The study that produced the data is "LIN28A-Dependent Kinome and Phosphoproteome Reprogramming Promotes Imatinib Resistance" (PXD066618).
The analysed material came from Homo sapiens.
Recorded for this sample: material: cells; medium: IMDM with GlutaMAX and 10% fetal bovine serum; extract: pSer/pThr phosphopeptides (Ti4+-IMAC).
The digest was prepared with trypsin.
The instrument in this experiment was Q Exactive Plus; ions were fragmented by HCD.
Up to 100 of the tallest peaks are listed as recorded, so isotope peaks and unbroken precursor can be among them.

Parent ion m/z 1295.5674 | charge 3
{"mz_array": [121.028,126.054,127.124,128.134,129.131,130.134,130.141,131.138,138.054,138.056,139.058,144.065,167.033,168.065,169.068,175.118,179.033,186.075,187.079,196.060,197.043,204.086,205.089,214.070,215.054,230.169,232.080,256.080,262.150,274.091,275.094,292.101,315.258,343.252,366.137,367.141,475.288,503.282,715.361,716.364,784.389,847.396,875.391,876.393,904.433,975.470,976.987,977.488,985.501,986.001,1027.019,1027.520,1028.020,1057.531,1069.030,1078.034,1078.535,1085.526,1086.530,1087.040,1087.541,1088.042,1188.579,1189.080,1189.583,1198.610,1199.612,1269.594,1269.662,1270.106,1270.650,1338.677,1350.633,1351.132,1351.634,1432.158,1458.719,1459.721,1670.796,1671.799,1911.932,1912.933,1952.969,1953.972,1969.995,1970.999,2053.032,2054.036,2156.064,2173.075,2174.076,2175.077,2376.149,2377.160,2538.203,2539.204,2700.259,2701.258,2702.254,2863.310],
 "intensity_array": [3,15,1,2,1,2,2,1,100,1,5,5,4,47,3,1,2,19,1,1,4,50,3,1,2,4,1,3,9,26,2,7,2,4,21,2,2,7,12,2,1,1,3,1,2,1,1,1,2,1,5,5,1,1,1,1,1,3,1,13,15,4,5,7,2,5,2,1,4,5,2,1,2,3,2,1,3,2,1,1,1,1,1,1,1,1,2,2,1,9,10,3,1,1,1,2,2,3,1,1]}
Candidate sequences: {"[+229.1629]-LC[+57.0215]PDC[+57.0215]PLLAPLN[+1913.6770]DSR isolated at M+1": "very likely"}
Modified residues: a TMT 6/10/11-plex tag on the N-terminus, carbamidomethylation on C2, carbamidomethylation on C5 and an N-glycan of composition HexNAc4Hex5NeuAc1 on N12; Molecular formula: C154[13C]4H260N27[15N]O79S2; Bonds covered: 8 of 14; Source protein: Alpha-2-HS-glycoprotein (AHSG, P12763); Residues: 145-159; Organism: Bos taurus; Residues the ladder does not order: P3-D4, P6-L7, A9-D13
Ion assignments: 127.124 is reporter ion; 128.134 is reporter ion; 129.131 is reporter ion; 130.134 is reporter ion; 130.141 is reporter ion; 131.138 is reporter ion; 138.054 is ox HexNAc fragment; 139.058 is ox HexNAc fragment M+1; 144.065 is ox HexNAc fragment; 168.065 is ox HexNAc-2H2O; 169.068 is ox HexNAc-2H2O M+1; 175.118 is y1; 186.075 is ox HexNAc-H2O; 187.079 is ox HexNAc-H2O M+1; 204.086 is ox HexNAc; 205.089 is ox HexNAc M+1; 230.169 is whole tag; 262.150 is y2; 274.091 is ox NeuAc-H2O; 275.094 is ox NeuAc-H2O M+1; 292.101 is ox NeuAc; 315.258 is a1; 343.252 is b1; 366.137 is ox HexHexNAc; 367.141 is ox HexHexNAc M+1; 475.288 is a2; 503.282 is b2; 715.361 is b4; 716.364 is b4 M+1; 847.396 is a5; 875.391 is b5; 876.393 is b5 M+1; 985.501 is Y0^2+; 986.001 is Y0^2+ M+1; 1057.531 is a7; 1085.526 is b7; 1086.530 is b7 M+1; 1087.040 is Y1^2+; 1087.541 is Y1^2+ M+1; 1088.042 is Y1^2+ M+2; 1188.579 is Y2^2+; 1189.080 is Y2^2+ M+1; 1189.583 is Y2^2+ M+2; 1198.610 is b8; 1199.612 is b8 M+1; 1269.594 is Y3^2+; 1270.106 is Y3^2+ M+1; 1350.633 is Y4^2+; 1351.132 is Y4^2+ M+1; 1351.634 is Y4^2+ M+2; 1969.995 is Y0; 1970.999 is Y0 M+1; 2173.075 is Y1; 2174.076 is Y1 M+1; 2175.077 is Y1 M+2; 2376.149 is Y2; 2377.160 is Y2 M+1; 2538.203 is Y3; 2539.204 is Y3 M+1; 2700.259 is Y4; 2701.258 is Y4 M+1; 2702.254 is Y4 M+2